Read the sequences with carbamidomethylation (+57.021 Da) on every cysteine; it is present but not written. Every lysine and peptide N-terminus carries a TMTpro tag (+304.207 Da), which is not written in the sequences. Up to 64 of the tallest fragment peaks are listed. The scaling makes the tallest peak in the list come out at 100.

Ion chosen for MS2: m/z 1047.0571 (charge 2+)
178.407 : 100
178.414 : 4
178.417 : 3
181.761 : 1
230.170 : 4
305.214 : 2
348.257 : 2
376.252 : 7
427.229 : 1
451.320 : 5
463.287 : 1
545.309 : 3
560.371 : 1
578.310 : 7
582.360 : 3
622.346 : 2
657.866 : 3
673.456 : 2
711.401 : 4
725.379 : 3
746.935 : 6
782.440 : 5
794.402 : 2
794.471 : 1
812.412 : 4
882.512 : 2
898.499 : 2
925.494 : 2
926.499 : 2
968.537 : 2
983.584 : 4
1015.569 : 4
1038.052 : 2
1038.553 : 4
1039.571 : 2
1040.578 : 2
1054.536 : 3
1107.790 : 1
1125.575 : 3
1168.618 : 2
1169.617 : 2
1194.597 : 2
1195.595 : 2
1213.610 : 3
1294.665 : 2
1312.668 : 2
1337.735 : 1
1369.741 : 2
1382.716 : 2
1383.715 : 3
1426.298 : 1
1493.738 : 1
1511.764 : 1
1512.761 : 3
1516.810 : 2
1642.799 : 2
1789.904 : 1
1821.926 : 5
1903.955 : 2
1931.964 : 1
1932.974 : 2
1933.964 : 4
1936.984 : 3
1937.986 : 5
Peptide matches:
1. ASDFSLEASVAEMK, probability 99%
PTMs: only the fixed ones
Chemical formula: C79[13C]14H151N17[15N]4O30S
Intensity explained: 31%
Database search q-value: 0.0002
Source protein: Kinetochore-associated protein DSN1 homolog (DSN1, Q9H410)
Location: 199-212
Protein's organism: Homo sapiens
Order taken from the database: S9-V10
Fragment matches: 451.320 = y1 | 582.360 = y2 | 711.401 = y3 | 782.440 = y4 | 968.537 = y6 | 1039.571 = y7 | 1168.618 = y8 | 376.252 = b1 | 463.287 = b2 | 578.310 = b3 | 725.379 = b4 | 812.412 = b5 | 925.494 = b6 | 1054.536 = b7 | 1125.575 = b8 | 1382.716 = b11 | 1511.764 = b12 | 1642.799 = b13 | 794.402 = b5-H2O | 1194.597 = b9-H2O | 1493.738 = b12-H2O | 348.257 = a1 | 1038.052 = p-H2O²⁺ | 1038.553 = p-NH3²⁺ | 305.214 = whole tag | 926.499 = b6 isotope | 1040.578 = y7 isotope | 1169.617 = y8 isotope | 1195.595 = b9-H2O isotope | 1383.715 = b11 isotope

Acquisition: Species sampled: Homo sapiens. Experimental condition: strain: HCT116; material: cell lysate; extract: soluble fraction after 48-58 °C heat gradient; multiplexed treatments: water control, O-acetyl-ADP-ribose, ADP-ribose, nicotinamide, NAD, AMP (1 mM each). Digestion of the proteins employed trypsin. Fragmentation by HCD; spectra measured on Orbitrap Fusion Lumos.